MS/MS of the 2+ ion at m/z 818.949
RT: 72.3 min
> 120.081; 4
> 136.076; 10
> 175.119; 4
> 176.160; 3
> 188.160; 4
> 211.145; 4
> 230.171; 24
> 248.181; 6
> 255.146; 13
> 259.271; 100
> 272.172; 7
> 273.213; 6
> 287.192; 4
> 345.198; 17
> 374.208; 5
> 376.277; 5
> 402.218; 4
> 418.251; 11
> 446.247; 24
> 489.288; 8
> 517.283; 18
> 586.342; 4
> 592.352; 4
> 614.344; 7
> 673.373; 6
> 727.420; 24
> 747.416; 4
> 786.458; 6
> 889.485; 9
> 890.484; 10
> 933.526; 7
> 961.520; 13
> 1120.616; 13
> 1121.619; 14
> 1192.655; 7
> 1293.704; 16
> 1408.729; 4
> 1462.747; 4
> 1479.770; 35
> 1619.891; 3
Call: [TMT6plex]-DTAPLYAVASFPR
Confidence: 99%
Other contenders: n/a
Modifications: a TMT 6/10/11-plex tag on the N-terminus; Chemical formula: C73[13C]4H118N17[15N]O21; Calculated monoisotopic mass: 1635.8823 Da; Matched intensity: 50%; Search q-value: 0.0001; Protein: Uncharacterized protein YjdH (yjdH, O31649); Location: 92-104; Protein's organism: Bacillus subtilis; Neutral mass: 1635.883 Da
Fragment ions:
120.081: imm F
136.076: imm Y
175.119: y1
211.145: int(PL)
230.171: cleaved tag
255.146: y2-NH3
272.172: y2
345.198: b1
374.208: y7^2
402.218: y3-NH3
418.251: a2
446.247: b2
489.288: a3
517.283: b3
727.420: b5
747.416: y7
890.484: b6
933.526: a7
961.520: b7
1120.616: y10
1121.619: y10 isotope

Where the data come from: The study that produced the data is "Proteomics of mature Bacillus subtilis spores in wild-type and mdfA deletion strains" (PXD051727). Source organism: Bacillus subtilis PY79. The study asks how metabolic differentiation during sporulation, which depends on the mdfA (yjbA) gene, affects the proteome of mature Bacillus subtilis spores. Wild-type and mdfA deletion spores were labelled with two TMT10plex tags (129C and 130N), combined, and split into eight high-pH reversed-phase fractions. Conditions of this sample: strain: PY79; material: mature spores; extract: high pH reversed-phase peptide fraction; fraction: 5. The peptides come from proteins digested with trypsin. Which instrument? Orbitrap Fusion.